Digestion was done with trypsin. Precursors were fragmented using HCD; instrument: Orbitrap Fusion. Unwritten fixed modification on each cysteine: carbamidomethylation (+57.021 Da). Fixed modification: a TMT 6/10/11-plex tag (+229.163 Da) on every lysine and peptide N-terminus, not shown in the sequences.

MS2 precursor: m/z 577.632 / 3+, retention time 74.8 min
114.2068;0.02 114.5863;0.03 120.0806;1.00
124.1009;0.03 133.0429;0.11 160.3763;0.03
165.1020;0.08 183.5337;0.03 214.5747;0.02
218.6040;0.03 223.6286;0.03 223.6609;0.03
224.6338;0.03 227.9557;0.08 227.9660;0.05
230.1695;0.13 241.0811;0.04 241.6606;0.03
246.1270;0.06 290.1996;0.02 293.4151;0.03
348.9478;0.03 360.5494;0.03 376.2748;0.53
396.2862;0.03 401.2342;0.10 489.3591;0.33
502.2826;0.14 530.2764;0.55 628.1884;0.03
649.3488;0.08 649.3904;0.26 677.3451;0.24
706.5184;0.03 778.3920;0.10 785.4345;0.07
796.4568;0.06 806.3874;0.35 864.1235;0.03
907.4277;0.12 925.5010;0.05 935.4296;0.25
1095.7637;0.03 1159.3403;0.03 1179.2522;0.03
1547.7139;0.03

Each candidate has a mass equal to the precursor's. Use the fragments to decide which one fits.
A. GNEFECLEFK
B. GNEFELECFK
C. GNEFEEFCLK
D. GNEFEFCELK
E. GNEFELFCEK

Choice C (GNEFEEFCLK).

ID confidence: 0.99
Assignments: 376.2748 (y1), 489.3591 (y2), 649.3904 (y3), 796.4568 (y4), 925.5010 (y5), 401.2342 (b2), 530.2764 (b3), 677.3451 (b4), 806.3874 (b5), 935.4296 (b6), 502.2826 (a3), 649.3488 (a4), 778.3920 (a5), 120.0806 (Imm-F), 133.0429 (Imm-C(cam)), 230.1695 (cleaved tag)